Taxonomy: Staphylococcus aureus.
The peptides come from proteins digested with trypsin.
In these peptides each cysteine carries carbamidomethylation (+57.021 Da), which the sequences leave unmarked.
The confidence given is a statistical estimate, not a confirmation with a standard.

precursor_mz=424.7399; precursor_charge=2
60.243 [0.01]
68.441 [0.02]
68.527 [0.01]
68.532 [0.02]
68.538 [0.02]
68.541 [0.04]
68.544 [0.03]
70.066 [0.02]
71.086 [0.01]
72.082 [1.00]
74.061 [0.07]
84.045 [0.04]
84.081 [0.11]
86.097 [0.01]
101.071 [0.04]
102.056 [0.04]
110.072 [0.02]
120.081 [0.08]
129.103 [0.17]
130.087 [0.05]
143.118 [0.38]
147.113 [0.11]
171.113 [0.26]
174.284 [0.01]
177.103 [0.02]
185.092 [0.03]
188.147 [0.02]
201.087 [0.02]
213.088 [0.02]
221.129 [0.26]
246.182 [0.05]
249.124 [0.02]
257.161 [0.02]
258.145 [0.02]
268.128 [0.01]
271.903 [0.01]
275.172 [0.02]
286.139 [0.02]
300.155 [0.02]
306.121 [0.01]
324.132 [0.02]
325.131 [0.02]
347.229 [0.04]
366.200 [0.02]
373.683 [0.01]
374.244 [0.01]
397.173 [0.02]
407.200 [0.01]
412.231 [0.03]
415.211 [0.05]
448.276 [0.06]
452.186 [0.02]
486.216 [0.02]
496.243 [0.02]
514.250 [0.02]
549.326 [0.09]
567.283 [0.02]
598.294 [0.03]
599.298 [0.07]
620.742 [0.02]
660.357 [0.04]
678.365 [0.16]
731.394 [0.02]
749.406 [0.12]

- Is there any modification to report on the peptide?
  Nope.

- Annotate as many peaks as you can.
  - imm(V), 72.082
- imm(T), 74.061
- imm(E-H2O), 84.045
- imm(K-NH3), 84.081
- imm(E), 102.056
- y1-H2O+, 129.103
- y1-NH3+, 130.087
- a2+, 143.118
- y1+, 147.113
- b2+, 171.113
- internal AE, 201.087
- y2+, 246.182
- b3+, 300.155
- y3+, 347.229
- y7-H2O++, 366.200
- y4+, 448.276
- y5+, 549.326
- y6-H2O+, 660.357
- y6+, 678.365
- y7-H2O+, 731.394
- y7+, 749.406

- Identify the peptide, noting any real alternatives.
  VAETTTVK
How sure: 99%

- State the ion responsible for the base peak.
  The ion imm(V) accounts for m/z 72.082: the immonium ion of valine.

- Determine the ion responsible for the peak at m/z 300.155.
  m/z 300.155 is b3+: the first 3 residues (VAE), charge 1+.

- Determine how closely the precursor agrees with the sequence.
  Calculated m/z: 424.7398; error: +0.2 ppm.